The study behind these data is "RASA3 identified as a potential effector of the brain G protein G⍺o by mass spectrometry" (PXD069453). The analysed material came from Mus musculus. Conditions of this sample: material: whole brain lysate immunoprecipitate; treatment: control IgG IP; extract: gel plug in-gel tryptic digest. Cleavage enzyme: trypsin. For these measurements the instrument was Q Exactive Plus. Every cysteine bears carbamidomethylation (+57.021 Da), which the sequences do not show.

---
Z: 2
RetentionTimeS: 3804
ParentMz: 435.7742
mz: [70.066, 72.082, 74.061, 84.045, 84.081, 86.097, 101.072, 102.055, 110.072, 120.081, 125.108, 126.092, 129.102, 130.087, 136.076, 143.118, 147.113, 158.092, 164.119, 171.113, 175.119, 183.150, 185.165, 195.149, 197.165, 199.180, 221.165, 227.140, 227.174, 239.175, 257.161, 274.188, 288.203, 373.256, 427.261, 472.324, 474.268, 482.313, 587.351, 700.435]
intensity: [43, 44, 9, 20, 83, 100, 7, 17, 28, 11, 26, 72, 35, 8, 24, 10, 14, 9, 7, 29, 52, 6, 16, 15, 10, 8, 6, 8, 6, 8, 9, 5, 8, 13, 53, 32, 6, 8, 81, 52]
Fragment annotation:
175.119  y1 +R
274.188  y2 +V
373.256  y3 +V
472.324  y4 +V
587.351  y5 +D
700.435  y6 +L
171.113  b1 +(ac)-K
158.092  y1-NH3
257.161  y2-NH3
143.118  a1
427.261  prec-NH3++
72.082  imm(V)
84.081  imm(K-NH3)
86.097  imm(L/I)
ID: (ac)-KLDVVVR, probability 90%
Elemental formula: C39H71N11O11
Theoretical neutral mass: 869.5335 Da
Bond coverage: 6 of 6
Protein match: Neurabin-2 (Ppp1r9b, Q6R891)
Protein positions: 182-188
Organism: Mus musculus
Measured neutral mass: 869.534 Da
Order not shown by the fragments: none